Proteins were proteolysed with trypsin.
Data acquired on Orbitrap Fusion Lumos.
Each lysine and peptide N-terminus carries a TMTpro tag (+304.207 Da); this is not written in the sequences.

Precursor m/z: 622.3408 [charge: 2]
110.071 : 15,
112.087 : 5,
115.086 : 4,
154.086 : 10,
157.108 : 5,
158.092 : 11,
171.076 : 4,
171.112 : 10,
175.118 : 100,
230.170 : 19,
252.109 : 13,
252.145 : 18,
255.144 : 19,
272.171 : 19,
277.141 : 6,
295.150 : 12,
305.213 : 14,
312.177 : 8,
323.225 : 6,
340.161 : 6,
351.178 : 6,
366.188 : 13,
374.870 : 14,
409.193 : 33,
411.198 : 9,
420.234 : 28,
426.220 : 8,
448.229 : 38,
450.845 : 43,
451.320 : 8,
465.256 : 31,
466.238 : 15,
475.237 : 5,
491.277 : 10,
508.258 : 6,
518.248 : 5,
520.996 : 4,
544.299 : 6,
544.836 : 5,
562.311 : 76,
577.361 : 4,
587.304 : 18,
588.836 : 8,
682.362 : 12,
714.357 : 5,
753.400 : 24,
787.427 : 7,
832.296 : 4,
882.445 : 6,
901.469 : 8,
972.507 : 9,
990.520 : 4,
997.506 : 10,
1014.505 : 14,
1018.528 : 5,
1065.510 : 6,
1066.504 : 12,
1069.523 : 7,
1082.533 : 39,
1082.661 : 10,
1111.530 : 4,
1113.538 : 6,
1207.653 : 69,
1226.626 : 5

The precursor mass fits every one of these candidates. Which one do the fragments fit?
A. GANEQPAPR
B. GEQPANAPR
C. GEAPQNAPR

C, which is GEAPQNAPR.

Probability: 0.99
Identified fragments: y1 = 175.12 | b3 = 562.31 | y7 = 753.40 | y2 = 272.17 | y2-NH3 = 255.14 | cleaved tag = 305.21 | y6 = 682.36 | y1-NH3 = 158.09 | b2 = 491.28 | int APQN = 411.20 | b7 = 972.51 | b6 = 901.47 | b5 = 787.43 | y8 = 882.45 | int PQN = 340.16 | b3-H2O = 544.30 | y1-H2O = 157.11 | imm. R-NH3 = 112.09